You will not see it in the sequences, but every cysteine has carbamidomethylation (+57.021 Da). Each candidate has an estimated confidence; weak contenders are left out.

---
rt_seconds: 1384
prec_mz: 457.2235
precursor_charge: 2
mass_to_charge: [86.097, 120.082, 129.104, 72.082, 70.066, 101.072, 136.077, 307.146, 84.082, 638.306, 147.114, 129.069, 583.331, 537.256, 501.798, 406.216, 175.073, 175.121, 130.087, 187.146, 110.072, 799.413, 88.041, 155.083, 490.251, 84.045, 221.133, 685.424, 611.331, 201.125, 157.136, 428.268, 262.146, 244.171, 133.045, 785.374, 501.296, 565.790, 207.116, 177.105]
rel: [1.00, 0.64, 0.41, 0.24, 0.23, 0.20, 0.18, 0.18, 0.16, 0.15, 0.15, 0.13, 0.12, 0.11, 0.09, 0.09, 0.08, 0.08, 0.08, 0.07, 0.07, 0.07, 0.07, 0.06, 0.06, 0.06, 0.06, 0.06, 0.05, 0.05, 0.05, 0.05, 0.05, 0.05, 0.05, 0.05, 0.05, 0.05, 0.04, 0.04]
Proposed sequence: GAFTMVCK (near certain)
Chemical formula: C39H64N10O11S2
Monoisotopic mass: 912.4197 Da
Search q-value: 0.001
Source protein: Aspartate aminotransferase, mitochondrial (GOT2, P00505)
Residues: 289-296
Precursor neutral mass: 912.432 Da
Peptide ends: one end was not made by the enzyme
Peaks accounted for: immonium V (72.082), immonium K-NH3 (84.082), a2 (101.072), immonium F (120.082), b2 (129.069), y1-H2O (129.104), y1-NH3 (130.087), immonium C(cam) (133.045), y1 (147.114), y2 (307.146), y3 (406.216), y4 (537.256), y5 (638.306), y6 (785.374)

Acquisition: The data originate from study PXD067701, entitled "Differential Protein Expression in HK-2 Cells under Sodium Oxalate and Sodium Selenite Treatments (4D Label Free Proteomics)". organism=Homo sapiens. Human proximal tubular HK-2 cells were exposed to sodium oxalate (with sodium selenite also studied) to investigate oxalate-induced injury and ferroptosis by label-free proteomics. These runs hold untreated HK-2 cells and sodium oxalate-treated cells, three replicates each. Sample conditions: strain: HK-2; material: cells. Digest: trypsin. Note that the data were acquired on Q Exactive with HCD fragmentation.